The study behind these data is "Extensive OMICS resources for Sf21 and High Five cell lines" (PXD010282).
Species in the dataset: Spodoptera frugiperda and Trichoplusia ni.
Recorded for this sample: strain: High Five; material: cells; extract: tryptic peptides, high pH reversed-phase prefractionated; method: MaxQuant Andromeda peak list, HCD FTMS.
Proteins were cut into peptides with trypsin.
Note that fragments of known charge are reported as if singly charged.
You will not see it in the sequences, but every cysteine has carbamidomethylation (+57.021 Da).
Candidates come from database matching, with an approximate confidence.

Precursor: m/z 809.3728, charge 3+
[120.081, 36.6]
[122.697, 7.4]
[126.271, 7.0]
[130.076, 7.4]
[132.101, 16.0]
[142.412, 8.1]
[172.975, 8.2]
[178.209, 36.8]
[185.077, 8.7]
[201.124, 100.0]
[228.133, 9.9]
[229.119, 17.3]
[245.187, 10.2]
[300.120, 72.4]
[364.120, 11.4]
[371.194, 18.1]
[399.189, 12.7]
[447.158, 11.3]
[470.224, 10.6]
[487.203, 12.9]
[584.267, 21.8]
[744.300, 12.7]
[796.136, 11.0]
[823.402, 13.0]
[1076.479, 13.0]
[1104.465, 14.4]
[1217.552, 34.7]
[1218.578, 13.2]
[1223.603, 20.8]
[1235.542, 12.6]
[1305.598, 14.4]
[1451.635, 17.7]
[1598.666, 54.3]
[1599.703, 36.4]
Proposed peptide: DIEEFYHTSISEM(ox)PSDVANLI
ID confidence: highly likely, 90%
PTMs: oxidation on M13
Calculated monoisotopic mass: 2425.0995 Da
Precursor error: -1.2 ppm
Explained intensity: 65%
Bonds covered: 7 of 20
Precursor neutral mass: 2425.097 Da
Marked peaks: 132.101: y1; 245.187: y2; 229.119: b2; 487.203: b4; 1235.542: b10; 1451.635: b12; 1598.666: b13; 1104.465: b9-18; 1217.552: b10-18; 201.124: a2; 228.133: NL internal; 300.120: PSD internal; 364.120: SEM(ox) internal; 399.189: PSDV internal; 470.224: PSDVA internal; 584.267: PSDVAN internal; 120.081: imm. F